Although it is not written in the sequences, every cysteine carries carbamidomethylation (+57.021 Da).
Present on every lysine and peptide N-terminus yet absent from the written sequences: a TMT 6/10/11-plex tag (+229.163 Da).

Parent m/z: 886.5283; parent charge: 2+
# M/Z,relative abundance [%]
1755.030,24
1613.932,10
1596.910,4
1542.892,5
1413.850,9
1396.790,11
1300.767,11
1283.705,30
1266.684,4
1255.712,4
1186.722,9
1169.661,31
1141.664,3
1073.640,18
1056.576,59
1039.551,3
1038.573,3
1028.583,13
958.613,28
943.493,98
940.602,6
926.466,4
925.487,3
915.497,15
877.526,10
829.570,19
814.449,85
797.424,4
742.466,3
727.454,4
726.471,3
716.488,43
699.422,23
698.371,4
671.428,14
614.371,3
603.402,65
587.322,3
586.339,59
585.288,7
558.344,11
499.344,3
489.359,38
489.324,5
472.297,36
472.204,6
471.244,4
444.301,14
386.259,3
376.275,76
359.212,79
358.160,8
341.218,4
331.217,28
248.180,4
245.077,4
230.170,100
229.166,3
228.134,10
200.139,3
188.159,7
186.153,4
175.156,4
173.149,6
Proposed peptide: ELNLDEIINIK
Reliability: high
Mass error: -4.3 ppm
Matched intensity: 91%
Neutral mass: 1771.042 Da
Assigned peaks:
m/z 200.14: int LN-CO
m/z 228.13: int LN
m/z 230.17: cleaved tag
m/z 245.08: int DE
m/z 331.22: a1+
m/z 341.22: int LNL
m/z 358.16: int LDE
m/z 359.21: b1+
m/z 376.28: y1+
m/z 444.30: a2+
m/z 471.24: int LDEI
m/z 472.20: int NLDE
m/z 472.30: b2+
m/z 489.36: y2+
m/z 558.34: a3+
m/z 586.34: b3+
m/z 603.40: y3+
m/z 671.43: a4+
m/z 699.42: b4+
m/z 716.49: y4+
m/z 797.42: b5-NH3+
m/z 814.45: b5+
m/z 829.57: y5+
m/z 877.53: p-H2O++
m/z 915.50: a6+
m/z 925.49: b6-H2O+
m/z 926.47: b6-NH3+
m/z 940.60: y6-H2O+
m/z 943.49: b6+
m/z 958.61: y6+
m/z 1028.58: a7+
m/z 1038.57: b7-H2O+
m/z 1039.55: b7-NH3+
m/z 1056.58: b7+
m/z 1073.64: y7+
m/z 1141.66: a8+
m/z 1169.66: b8+
m/z 1186.72: y8+
m/z 1255.71: a9+
m/z 1266.68: b9-NH3+
m/z 1283.71: b9+
m/z 1300.77: y9+
m/z 1396.79: b10+
m/z 1413.85: y10+

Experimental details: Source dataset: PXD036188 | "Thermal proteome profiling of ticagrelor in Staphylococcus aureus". Species of origin: Staphylococcus aureus. The sample was digested using trypsin. Spectrometer: Q Exactive.